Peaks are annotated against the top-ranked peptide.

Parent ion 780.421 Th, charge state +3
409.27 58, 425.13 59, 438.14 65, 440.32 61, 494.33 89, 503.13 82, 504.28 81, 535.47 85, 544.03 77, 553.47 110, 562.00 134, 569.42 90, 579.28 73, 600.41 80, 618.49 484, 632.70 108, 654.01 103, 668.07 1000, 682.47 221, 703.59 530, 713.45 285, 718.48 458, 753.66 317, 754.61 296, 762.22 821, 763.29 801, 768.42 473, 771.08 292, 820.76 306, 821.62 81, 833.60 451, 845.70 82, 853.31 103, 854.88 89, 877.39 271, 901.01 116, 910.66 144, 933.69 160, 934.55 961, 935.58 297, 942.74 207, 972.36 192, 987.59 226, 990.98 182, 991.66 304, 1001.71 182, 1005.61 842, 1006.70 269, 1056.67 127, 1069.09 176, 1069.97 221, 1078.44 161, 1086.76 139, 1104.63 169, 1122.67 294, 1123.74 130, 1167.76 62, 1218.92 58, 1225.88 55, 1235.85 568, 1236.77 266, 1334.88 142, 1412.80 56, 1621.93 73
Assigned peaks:
m/z 409.27: y(3)
m/z 718.48: y(6)
m/z 833.60: y(7)
m/z 934.55: y(8)
m/z 1005.61: y(9)
m/z 1104.63: y(10)
m/z 942.74: y(17)^2
m/z 1078.44: y(20)^2
m/z 569.42: b(6)
m/z 682.47: b(7)
m/z 910.66: b(9)
m/z 1122.67: b(11)
m/z 562.00: b(11)^2
m/z 1235.85: b(12)
m/z 618.49: b(12)^2
m/z 1334.88: b(13)
m/z 668.07: b(13)^2
m/z 703.59: b(14)^2
m/z 1621.93: b(16)
m/z 987.59: y(9)-18
m/z 600.41: y(11)-18^2
m/z 1412.80: y(13)-17
m/z 933.69: y(17)-18^2
m/z 1069.09: y(20)-18^2
m/z 935.58: y(8) M+1
m/z 1006.70: y(9) M+1
m/z 1123.74: b(11) M+1
m/z 1236.77: b(12) M+1
Rank 1: AIGVDLLNNPDLVATDPVIS[+27.9949]FK (85%)
Modified residues: formylation on S20 | Elemental formula: C106H171N25O34 | Explained intensity: 56% | Observed mass: 2338.241 Da | Order taken from the database: A1-I2, G3-D5, P10-D11, P17-I19, S20-K22

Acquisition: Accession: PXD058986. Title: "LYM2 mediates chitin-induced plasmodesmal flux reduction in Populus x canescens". The origin of the sample is Populus tremula x Populus alba. Recorded for this sample: strain: INRA 717-1B4; material: leaf; extract: chitin bead affinity pull-down, SDS-PAGE gel slice in-gel tryptic digest. Digestion: trypsin. Mass spectrometer: LTQ Orbitrap Velos. Fragment tolerance: 0.5 m/z.